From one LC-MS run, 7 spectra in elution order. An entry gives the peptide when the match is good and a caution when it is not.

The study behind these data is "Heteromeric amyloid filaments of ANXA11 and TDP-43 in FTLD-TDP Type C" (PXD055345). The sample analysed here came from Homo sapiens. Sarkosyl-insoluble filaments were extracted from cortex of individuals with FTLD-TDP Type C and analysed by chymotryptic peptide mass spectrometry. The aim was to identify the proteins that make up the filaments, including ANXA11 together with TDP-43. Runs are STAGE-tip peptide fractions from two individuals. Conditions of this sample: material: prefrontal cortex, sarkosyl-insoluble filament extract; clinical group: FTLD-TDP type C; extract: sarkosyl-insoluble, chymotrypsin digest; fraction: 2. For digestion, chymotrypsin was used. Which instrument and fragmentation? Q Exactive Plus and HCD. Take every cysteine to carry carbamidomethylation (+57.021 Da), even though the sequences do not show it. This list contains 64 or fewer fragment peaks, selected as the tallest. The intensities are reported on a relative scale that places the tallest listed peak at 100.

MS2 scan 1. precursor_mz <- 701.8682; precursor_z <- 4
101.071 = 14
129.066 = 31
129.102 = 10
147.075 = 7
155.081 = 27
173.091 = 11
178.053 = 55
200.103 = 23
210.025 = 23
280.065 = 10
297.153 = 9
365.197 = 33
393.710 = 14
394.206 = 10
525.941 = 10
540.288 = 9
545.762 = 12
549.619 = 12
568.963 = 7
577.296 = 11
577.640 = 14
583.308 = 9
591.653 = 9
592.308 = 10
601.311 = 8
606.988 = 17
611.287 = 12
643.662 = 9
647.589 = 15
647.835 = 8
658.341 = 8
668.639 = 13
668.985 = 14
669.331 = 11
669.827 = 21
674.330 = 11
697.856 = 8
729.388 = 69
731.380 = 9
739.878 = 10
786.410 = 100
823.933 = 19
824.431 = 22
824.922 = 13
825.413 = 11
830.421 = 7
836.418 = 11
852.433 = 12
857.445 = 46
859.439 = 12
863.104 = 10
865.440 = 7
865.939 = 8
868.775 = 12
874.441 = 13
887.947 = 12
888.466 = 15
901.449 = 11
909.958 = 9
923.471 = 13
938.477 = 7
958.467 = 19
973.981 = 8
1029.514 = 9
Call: GAAPPPAKGSARAKEAEGGAATAGPSREQL with an M+1 precursor
Estimated confidence: 90%
Other candidates: none close
PTMs: none
Peak assignments:
101.071 a2+
129.066 b2+
155.081 internal GP
173.091 internal AT
200.103 b3+
297.153 b4+
365.197 y6++
393.710 y7++
394.206 b5+
549.619 b18+++
592.308 b20+++
729.388 y6+
786.410 y7+
823.933 b18++
824.431 b18++ isotope
836.418 y17++
852.433 b19++
857.445 y8+
868.775 y27+++
887.947 b20++
888.466 b11-NH3+
923.471 b21++
1029.514 y10+

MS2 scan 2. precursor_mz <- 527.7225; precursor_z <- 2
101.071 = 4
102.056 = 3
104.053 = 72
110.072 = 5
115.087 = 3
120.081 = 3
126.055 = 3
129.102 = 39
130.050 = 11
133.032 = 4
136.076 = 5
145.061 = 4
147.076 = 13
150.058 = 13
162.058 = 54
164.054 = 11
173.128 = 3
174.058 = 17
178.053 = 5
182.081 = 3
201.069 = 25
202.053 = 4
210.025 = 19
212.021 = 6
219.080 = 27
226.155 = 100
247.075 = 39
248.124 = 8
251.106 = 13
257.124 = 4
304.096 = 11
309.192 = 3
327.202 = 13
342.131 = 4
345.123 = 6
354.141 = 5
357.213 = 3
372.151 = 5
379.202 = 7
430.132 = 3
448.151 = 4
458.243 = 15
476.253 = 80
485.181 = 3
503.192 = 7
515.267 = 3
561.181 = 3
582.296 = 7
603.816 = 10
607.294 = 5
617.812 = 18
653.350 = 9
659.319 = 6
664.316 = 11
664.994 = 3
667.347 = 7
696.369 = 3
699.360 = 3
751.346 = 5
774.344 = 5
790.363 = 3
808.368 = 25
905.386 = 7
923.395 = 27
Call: MDGSGMPKTM
Estimated confidence: 99%
Other candidates: none close
PTMs: none
Peak assignments:
104.053 imm. M
145.061 internal GS
150.058 y1+
219.080 a2+
226.155 internal PK
247.075 b2+
251.106 y2+
304.096 b3+
309.192 internal PKT-H2O
327.202 internal PKT
379.202 y3+
448.151 b5+
458.243 y4-H2O+
476.253 y4+
561.181 b6-H2O+
607.294 y5+
664.316 y6+
751.346 y7+
790.363 y8-H2O+
808.368 y8+
905.386 b9+
923.395 y9+

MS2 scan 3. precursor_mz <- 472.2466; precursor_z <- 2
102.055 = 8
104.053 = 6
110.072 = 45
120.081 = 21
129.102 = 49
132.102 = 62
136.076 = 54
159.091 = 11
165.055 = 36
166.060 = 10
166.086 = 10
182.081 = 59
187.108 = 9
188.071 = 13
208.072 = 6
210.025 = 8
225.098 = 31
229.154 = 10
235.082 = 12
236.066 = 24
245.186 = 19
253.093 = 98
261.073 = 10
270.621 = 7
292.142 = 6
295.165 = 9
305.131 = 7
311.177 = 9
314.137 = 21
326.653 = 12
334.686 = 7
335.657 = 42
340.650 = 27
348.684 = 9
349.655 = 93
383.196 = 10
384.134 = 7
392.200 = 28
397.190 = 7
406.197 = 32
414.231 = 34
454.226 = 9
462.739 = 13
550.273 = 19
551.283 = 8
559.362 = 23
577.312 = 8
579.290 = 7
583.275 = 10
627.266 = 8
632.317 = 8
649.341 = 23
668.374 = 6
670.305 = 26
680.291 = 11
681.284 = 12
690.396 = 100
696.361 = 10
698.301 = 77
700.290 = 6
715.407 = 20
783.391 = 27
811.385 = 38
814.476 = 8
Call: DHMRSALL with an M+1 precursor
Estimated confidence: 99%
Other candidates: none close
PTMs: none
Peak assignments:
104.053 imm. M
110.072 imm. H
132.102 y1+
225.098 a2+
235.082 b2-H2O+
245.186 y2+
253.093 b2+
270.621 b4++
305.131 b5-H2O++
314.137 b5++
340.650 b6-H2O++
349.655 b6++
384.134 b3+
397.190 b7-H2O++
406.197 b7++
414.231 y7++
462.739 precursor-H2O++
627.266 b5+
670.305 a6+
680.291 b6-H2O+
690.396 y6+
698.301 b6+
783.391 a7+
811.385 b7+

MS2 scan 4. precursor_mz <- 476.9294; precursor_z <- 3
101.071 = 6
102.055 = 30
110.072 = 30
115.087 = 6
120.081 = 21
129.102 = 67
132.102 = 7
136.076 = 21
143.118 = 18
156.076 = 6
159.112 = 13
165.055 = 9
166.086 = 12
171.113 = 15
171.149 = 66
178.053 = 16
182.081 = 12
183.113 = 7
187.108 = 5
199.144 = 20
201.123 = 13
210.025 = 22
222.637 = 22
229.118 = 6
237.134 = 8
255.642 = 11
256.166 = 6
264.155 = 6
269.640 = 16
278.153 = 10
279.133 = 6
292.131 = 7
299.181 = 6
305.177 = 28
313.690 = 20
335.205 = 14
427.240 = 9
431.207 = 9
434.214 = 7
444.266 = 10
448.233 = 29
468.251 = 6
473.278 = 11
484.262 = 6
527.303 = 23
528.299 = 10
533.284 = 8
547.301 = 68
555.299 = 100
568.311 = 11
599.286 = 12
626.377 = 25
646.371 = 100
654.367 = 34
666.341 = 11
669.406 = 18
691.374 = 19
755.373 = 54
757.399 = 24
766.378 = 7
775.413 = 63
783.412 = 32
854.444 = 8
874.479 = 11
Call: AARAGQVEVVRCL
Estimated confidence: 99%
Other candidates: none close
PTMs: only the fixed ones
Peak assignments:
101.071 imm. Q
102.055 imm. E
115.087 a2+
132.102 y1+
171.149 internal VV-CO
199.144 internal VV
201.123 internal VE-CO
229.118 internal VE
269.640 b6-NH3++
278.153 b6++
292.131 y2+
299.181 b3+
427.240 b5+
431.207 y3-NH3+
448.233 y3+
527.303 a6+
547.301 y4+
555.299 b6+
626.377 a7+
646.371 y5+
654.367 b7+
757.399 y6-H2O+
766.378 b8-NH3+
775.413 y6+
783.412 b8+
874.479 y7+

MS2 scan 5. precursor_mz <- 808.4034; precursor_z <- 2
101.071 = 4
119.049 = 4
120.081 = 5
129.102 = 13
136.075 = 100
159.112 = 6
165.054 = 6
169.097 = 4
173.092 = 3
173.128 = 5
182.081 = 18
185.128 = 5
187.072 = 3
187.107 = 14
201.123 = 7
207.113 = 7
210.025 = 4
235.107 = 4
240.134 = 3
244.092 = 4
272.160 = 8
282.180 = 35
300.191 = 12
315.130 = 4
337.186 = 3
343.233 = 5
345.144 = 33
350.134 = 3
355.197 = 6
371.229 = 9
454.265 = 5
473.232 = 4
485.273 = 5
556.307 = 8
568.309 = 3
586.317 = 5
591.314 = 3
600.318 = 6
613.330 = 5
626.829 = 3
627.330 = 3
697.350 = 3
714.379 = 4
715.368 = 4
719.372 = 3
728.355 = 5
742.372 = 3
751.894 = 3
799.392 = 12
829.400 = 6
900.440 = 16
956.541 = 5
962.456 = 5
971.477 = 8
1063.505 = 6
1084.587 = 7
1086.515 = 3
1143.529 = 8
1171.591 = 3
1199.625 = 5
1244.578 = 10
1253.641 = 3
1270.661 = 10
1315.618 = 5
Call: VSLATGGEKLQDAYY with an M+1 precursor
Estimated confidence: 99%
Other candidates: none close
PTMs: none
Peak assignments:
101.071 imm. Q
136.075 imm. Y
159.112 a2+
169.097 b2-H2O+
173.092 internal AT
173.128 internal SL-CO
182.081 y1+
185.128 internal LA
187.072 internal GE
187.107 b2+
201.123 internal SL
207.113 internal AY-CO
235.107 internal AY
244.092 internal QD
272.160 internal SLA
282.180 b3-H2O+
300.191 b3+
315.130 internal QDA
343.233 a4+
345.144 y2+
350.134 internal DAY
371.229 b4+
454.265 b5-H2O+
485.273 internal KLQD
568.309 b7-H2O+
586.317 b7+
591.314 b12-H2O++
600.318 b12++
626.829 b13-H2O++
627.330 b13-H2O++ isotope
697.350 b8-H2O+
715.368 b8+
799.392 precursor-NH3++
900.440 y7+
956.541 b10+
1084.587 b11+
1086.515 y9+
1143.529 y10+
1199.625 b12+
1244.578 y11+
1253.641 b13-NH3+
1270.661 b13+
1315.618 y12+

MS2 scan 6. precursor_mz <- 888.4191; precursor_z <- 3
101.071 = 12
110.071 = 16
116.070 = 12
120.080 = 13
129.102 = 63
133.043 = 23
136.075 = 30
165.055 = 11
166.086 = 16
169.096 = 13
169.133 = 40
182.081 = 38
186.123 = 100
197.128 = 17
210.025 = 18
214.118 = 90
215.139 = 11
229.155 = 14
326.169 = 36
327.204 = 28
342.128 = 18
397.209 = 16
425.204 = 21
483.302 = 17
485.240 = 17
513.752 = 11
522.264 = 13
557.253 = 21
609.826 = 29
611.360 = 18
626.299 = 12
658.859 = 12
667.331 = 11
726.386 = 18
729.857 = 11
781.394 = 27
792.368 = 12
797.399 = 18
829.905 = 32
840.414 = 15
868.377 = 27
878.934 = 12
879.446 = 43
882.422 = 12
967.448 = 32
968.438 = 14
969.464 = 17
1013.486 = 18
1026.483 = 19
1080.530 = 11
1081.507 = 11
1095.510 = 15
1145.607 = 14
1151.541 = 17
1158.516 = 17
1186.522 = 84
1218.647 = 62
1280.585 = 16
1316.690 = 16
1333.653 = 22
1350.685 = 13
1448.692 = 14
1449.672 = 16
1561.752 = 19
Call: RVQVQDNEGCPVEALVKDNGNGTY with an M+1 precursor
Estimated confidence: 40%
Other candidates: other (confidence 60%)
Peak assignments:
101.071 imm. Q
120.080 b2-NH3++
133.043 imm. C(cam)
136.075 imm. Y
182.081 y1+
326.169 internal PVE
327.204 internal VQV
397.209 internal PVEA
483.302 b4+
485.240 b8++
513.752 b9++
611.360 b5+
726.386 b6+
729.857 y14-H2O++
868.377 y8+
967.448 y9+
969.464 b8+
1026.483 b9+
1080.530 y10+
1186.522 b10+

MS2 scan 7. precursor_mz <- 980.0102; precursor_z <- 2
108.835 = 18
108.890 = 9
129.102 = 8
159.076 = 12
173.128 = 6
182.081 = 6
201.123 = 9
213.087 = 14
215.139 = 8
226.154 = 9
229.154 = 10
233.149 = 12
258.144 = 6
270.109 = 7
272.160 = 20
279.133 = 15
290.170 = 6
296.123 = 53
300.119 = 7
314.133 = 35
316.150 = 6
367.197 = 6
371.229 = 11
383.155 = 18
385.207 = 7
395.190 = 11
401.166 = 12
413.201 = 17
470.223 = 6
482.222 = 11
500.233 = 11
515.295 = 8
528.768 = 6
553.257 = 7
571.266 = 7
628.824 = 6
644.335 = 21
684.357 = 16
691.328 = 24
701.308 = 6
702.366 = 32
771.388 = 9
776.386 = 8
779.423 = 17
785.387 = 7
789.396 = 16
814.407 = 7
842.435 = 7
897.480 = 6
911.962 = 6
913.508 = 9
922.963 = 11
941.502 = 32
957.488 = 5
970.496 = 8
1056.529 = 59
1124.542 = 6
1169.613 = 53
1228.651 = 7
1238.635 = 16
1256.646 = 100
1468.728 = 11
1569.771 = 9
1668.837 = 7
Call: SALSREPTVDISPDTVGTL with an M+1 precursor
Estimated confidence: 99%
Other candidates: none close
PTMs: none
Peak assignments:
159.076 b2+
173.128 internal LS-CO
201.123 internal LS
213.087 internal PD
215.139 y2-H2O+
233.149 y2+
258.144 internal TVG
272.160 b3+
290.170 y3+
296.123 internal PDT-H2O
300.119 internal SPD
314.133 internal PDT
316.150 internal TVD
371.229 y4-H2O+
401.166 internal SPDT
413.201 internal PTVD
470.223 internal PDTVG
515.295 b5+
528.768 b10++
628.824 b12++
644.335 b6+
684.357 y7-H2O+
702.366 y7+
771.388 y8-H2O+
776.386 b15-H2O++
785.387 b15++
789.396 y8+
842.435 b8+
913.508 a9+
941.502 b9+
970.496 precursor-H2O++
1056.529 b10+
1169.613 b11+
1228.651 a12+
1238.635 b12-H2O+
1256.646 b12+
1468.728 b14+
1569.771 b15+
1668.837 b16+